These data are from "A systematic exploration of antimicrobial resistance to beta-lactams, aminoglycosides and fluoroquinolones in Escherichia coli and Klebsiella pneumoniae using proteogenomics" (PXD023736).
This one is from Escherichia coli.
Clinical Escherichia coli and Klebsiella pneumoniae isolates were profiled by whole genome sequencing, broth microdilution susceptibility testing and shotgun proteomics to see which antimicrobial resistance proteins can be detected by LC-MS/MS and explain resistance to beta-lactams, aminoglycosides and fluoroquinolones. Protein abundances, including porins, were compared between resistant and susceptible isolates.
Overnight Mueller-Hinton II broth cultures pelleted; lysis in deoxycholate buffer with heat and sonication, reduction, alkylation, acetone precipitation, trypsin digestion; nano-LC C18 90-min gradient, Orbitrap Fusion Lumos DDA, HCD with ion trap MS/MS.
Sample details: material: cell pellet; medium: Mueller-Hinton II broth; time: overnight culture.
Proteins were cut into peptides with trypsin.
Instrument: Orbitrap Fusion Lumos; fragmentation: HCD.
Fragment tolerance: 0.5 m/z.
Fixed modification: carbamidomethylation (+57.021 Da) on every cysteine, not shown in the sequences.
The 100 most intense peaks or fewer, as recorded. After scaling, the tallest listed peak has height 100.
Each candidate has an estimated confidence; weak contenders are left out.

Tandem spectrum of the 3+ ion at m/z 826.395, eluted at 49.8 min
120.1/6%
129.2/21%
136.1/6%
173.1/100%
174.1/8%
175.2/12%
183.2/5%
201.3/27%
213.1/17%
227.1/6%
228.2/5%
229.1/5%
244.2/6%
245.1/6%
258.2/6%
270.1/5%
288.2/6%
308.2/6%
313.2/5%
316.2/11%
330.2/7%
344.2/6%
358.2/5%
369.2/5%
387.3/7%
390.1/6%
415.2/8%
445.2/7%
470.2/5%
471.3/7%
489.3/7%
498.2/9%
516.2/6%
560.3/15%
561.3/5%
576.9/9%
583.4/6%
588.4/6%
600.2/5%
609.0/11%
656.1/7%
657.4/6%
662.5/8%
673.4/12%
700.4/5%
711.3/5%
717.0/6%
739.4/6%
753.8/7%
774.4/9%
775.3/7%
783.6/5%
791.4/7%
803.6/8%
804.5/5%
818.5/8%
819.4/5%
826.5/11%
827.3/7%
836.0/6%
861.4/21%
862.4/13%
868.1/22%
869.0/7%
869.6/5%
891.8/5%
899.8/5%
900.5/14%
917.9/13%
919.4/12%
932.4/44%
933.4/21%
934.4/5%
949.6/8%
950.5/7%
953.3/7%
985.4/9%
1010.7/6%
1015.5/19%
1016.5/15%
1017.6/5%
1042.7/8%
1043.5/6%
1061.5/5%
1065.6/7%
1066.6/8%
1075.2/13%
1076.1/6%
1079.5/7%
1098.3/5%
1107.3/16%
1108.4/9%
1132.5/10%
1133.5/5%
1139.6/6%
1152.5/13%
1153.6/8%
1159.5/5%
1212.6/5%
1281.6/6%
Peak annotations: 175.2: y1 +R; 489.3: y4 +QGE; 560.3: y5 +A; 673.4: y6 +L; 774.4: y7 +T; 861.4: y8 +S; 932.4: y9 +A; 1079.5: y10 +M[Oxidation]; 609.0: y11++ +H; 803.6: y14++ +M[Oxidation]LE; 868.1: y15++ +E; 201.3: b2 +TV; 330.2: b3 +E; 445.2: b4 +D; 516.2: b5 +A; 1132.5: b10; 498.2: b5-H2O; 173.1: a2; 561.3: y5 13C; 862.4: y8 13C; 933.4: y9 13C; 1133.5: b10 13C
Top candidate: TVEDAVKEM[Oxidation]LEHM[Oxidation]ASTLAQGER (prob. 0.99)
PTMs: oxidation on M9 and oxidation on M13
Theoretical neutral mass: 2476.1574 Da
Explained intensity: 39%
Cleavages seen: 16 of 21
Protein: Integration host factor subunit beta (ihfB, P0A6Y3)
Location: 21-42
Residues whose order the peaks leave open: T1-V2, V6-K7, M9-L10, Q19-E21